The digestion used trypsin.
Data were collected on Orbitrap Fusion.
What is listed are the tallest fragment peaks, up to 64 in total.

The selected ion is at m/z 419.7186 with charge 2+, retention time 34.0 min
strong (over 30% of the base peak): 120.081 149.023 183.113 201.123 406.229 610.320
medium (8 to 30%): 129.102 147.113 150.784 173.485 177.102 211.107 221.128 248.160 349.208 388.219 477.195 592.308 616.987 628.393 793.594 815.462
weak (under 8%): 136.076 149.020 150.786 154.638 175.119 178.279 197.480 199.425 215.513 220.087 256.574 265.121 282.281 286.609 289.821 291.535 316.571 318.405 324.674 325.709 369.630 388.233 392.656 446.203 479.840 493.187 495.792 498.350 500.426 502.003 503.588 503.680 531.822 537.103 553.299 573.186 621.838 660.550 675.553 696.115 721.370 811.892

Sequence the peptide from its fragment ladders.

The precursor is at m/z 419.7186, its charge is 2+, and its neutral mass is 837.423 Da.

The y series is read from the C-terminus and starts from water plus a proton (19.018):
y1 147.113: +128.095 = K
y2 248.160: +101.047 = T
y3 349.208: +101.048 = T
y4 406.229: +57.021 = G
y5 553.299: +147.070 = F
y6 610.320: +57.021 = G
MH+ exceeds the last y ion by 228.11, corresponding to a gap, perhaps D + L/I, or E + V, or M + P

So far the sequence reads <gap 228.11>GFGTTK, with masses in place of the unread parts.

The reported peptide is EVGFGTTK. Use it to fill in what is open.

228.11: EV, 228.111 by calculation
Whole peptide: calculated 837.423 Da, measured 837.423.

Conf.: secure
Peak identities: 610.320 is y6 | 406.229 is y4 | 120.081 is Imm-F | 201.123 is a2 | 248.160 is y2 | 211.107 is b2-H2O | 147.113 is y1 | 592.308 is y6-H2O | 129.102 is y1-H2O | 388.219 is y4-H2O | 349.208 is y3 | 553.299 is y5